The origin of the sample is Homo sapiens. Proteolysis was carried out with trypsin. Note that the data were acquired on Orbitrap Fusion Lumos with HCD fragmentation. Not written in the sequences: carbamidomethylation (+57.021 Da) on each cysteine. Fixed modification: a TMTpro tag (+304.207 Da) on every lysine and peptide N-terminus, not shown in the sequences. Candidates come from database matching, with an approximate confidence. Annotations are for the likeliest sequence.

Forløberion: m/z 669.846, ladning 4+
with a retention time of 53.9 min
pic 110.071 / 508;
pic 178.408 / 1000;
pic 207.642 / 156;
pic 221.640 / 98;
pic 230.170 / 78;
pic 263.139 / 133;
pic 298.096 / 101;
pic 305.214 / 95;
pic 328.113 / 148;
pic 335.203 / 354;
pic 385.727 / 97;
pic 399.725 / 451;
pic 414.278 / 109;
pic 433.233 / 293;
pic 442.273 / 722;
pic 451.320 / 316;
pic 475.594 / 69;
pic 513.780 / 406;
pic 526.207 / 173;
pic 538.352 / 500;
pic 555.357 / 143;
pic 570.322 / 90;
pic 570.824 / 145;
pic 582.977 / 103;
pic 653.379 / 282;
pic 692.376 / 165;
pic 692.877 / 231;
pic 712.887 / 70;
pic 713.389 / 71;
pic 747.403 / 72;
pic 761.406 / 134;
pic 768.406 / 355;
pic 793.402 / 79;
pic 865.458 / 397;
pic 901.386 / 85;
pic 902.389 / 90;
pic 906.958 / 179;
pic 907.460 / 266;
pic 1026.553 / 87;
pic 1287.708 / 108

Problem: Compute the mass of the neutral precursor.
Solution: Mass (neutral) 2675.355 Da, computed as (m/z − 1.00728) × 4.

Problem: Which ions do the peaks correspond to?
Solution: 451.320 y(1); 538.352 y(2); 653.379 y(3); 768.406 y(4); 865.458 y(5); 433.233 y(5) 2+; 442.273 b(1); 221.640 b(1) 2+; 555.357 b(2); 335.203 b(3) 2+; 399.725 b(4) 2+; 1026.553 b(6); 513.780 b(6) 2+; 570.322 b(7) 2+; 414.278 a(1); 298.096 int(HC); 328.113 int(DPN(deam)); 526.207 int(HCID); 110.071 imm(H); 305.214 intact tag

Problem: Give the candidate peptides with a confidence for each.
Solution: HLNEIDLFHCIDPN(deam)DSK (confident)